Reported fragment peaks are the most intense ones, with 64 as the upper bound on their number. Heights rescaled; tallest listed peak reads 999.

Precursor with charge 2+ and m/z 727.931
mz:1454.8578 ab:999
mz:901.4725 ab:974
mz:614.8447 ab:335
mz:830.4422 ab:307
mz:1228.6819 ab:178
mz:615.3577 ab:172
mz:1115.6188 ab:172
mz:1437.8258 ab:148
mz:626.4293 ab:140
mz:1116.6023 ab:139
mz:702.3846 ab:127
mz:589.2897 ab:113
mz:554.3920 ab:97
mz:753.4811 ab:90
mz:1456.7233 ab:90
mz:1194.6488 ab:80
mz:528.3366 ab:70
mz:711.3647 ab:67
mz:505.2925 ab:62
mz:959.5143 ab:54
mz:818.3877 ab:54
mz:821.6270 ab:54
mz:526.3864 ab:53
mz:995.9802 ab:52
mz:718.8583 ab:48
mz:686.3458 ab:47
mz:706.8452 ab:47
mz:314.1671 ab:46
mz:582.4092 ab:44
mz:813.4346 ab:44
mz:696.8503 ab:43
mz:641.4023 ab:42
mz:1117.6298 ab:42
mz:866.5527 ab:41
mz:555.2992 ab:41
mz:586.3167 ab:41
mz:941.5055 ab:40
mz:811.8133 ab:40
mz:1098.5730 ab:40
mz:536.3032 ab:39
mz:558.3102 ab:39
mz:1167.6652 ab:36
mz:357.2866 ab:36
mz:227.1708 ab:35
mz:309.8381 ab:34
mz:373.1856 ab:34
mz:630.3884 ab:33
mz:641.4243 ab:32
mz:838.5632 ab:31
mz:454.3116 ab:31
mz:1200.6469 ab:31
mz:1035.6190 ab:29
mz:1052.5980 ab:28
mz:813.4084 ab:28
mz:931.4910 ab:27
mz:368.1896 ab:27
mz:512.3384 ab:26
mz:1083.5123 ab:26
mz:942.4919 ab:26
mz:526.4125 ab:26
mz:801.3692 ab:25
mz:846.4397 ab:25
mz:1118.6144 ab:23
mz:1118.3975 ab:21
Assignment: LIIK(hib)AQLGEDIR, 0.90
Elemental formula: C65H115N17O20
Calculated monoisotopic mass: 1453.8504 Da
Intensity explained: 59%
From protein: TFG protein (Tfg, Q9Z1A1)
Residues: 11-22
Protein's organism: Mus musculus
Marked peaks: y5 589.2897; y6 +L 702.3846; y7 +Q 830.4422; y8 +A 901.4725; y9 +K(hib) 1115.6188; y9^2 558.3102; y10 +I 1228.6819; y10^2 614.8447; b4 554.3920; b6 +AQ 753.4811; b10 1167.6652; y7-NH3 813.4084; y9-NH3 1098.5730; b9-NH3 1035.6190; p 1454.8578

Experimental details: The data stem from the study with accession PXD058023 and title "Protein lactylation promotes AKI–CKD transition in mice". The specimen is from Mus musculus. Conditions of this sample: material: kidney. The digestion used trypsin. Spectra were acquired on timsTOF Pro. Peaks come from MaxQuant's processed lists, in which most multiply charged fragments are given as 1+.